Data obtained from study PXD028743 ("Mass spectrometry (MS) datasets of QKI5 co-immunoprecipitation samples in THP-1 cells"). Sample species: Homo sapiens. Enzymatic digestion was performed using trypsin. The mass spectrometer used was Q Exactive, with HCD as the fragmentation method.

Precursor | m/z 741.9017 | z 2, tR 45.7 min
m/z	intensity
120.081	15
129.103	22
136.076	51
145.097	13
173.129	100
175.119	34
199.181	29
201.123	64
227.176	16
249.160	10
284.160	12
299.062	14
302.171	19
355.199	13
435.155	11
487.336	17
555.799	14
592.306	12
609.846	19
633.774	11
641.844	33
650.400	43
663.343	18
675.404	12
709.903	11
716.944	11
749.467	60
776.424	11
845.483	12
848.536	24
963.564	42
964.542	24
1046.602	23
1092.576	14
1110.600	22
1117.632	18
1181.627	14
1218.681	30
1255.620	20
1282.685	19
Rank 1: TVTAM(+15.99)DVVYALKR
Posterior probability: 0.99
Modifications: oxidation on M5
Molecular formula: C65H111N17O20S
Monoisotopic mass: 1481.7912 Da
Error: -1.6 ppm
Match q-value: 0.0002
Source protein: Histone H4 (H4C1, P62805)
Position in protein: 81-93
Species: Homo sapiens
Stretches of unproven order: T1-V2, A10-K12
Annotated peaks: a2 (173.13), b2 (201.12), y6 (749.47), imm(Y) (136.08), y5 (650.40), y8 (963.56), y1 (175.12), y11²⁺ (641.84), y11-CH4SO (1218.68), y7 (848.54), y9-CH4SO (1046.60), y9 (1110.60), b3 (302.17), y11-CH4SO²⁺ (609.85), y11 (1282.69), y10-CH4SO (1117.63), y4 (487.34), y10 (1181.63), y9²⁺ (555.80), b4-H2O (355.20), b3-H2O (284.16), internal TAM(+15.99)D (435.16), prec-CH4SO²⁺ (709.90)